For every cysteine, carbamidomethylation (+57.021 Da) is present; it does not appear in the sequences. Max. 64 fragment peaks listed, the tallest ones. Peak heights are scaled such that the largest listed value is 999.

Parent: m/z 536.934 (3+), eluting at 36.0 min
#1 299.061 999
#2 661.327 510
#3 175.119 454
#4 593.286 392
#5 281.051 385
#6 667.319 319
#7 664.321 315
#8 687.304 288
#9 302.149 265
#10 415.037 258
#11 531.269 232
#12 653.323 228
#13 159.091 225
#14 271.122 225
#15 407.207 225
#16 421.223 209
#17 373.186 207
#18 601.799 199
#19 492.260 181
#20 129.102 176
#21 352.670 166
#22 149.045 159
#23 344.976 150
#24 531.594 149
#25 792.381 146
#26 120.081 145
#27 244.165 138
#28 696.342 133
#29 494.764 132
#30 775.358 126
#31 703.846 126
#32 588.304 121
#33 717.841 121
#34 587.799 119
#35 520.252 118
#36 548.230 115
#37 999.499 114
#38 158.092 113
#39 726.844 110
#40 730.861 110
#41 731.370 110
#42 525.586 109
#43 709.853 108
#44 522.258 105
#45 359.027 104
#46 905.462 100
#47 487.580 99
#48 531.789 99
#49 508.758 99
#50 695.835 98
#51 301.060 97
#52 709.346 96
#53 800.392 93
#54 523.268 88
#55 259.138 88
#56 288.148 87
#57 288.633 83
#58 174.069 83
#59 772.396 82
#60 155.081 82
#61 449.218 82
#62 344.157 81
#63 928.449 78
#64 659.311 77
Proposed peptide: MRMERLQAWMTR, probability 0.99
PTMs: none; Matched intensity: 43%; Backbone bonds with an ion: 9 of 11; From protein: Sorting nexin-9 (SNX9, Q9Y5X1); Position in protein: 326-337; Organism: Homo sapiens; Neutral mass: 1607.780 Da
Annotation: 175.119 (y1); 407.207 (y3); 593.286 (y4); 664.321 (y5); 792.381 (y6); 905.462 (y7); 661.327 (y10++); 288.148 (b2); 548.230 (b4); 352.670 (b5++); 508.758 (b8++); 601.799 (b9++); 667.319 (b10++); 717.841 (b11++); 158.092 (y1-NH3); 259.138 (y2-NH3); 288.633 (y4-NH3++); 775.358 (y6-NH3); 730.861 (y11-NH3++); 271.122 (b2-NH3); 687.304 (b5-NH3); 344.157 (b5-NH3++); 800.392 (b6-NH3); 928.449 (b7-NH3); 159.091 (W immonium)

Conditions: Origin (species): Homo sapiens. Digestion enzyme: trypsin. Fragmentation was done with HCD.